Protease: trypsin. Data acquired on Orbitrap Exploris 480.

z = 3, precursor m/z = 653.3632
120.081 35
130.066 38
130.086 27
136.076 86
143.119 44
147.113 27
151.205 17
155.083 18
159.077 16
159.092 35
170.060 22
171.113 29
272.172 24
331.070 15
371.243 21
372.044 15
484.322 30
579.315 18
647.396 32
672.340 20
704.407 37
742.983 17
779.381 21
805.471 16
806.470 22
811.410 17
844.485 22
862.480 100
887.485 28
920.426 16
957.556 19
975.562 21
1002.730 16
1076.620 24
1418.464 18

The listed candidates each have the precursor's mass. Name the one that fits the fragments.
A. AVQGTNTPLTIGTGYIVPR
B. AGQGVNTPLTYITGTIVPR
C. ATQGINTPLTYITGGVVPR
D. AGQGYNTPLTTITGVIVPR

Answer: A
The number of matched b and y ions is 11 for A, 3 for B, 2 for C and 3 for D.

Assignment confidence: 99%
Ion assignments: 272.17: y2 +PR, 371.24: y3 +V, 484.32: y4 +I, 647.40: y5 +Y, 704.41: y6 +G, 805.47: y7 +T, 862.48: y8 +G, 975.56: y9 +I, 1076.62: y10 +T, 171.11: b2 +AV, 672.34: b7, 957.56: y9-18, 143.12: a2, 159.08: internal-GT, 136.08: immonium Y